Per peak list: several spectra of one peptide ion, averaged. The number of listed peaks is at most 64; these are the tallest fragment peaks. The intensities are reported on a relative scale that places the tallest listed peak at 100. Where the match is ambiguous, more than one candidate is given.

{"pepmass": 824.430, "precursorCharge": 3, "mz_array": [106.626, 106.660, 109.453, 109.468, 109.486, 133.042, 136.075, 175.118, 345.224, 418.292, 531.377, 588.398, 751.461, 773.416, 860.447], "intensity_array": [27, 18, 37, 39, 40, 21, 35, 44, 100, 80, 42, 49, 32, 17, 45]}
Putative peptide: (+304.21)-LLGYNTDC(+57.02)IGSISAIEDGLR
Conf.: 90%
Mods: an iTRAQ 8-plex tag on the N-terminus and carbamidomethylation on C8; Monoisotopic mass: 2470.2680 Da; Matched intensity: 74%
Fragment ions: C(cam) immonium 133.04; Y immonium 136.08; y1 175.12; y3 345.22; b1 418.29; b2 531.38; b3 588.40; b4 751.46; y7 773.42; y8 860.45

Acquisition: The sample comes from Arabidopsis thaliana. The fragments were produced by HCD.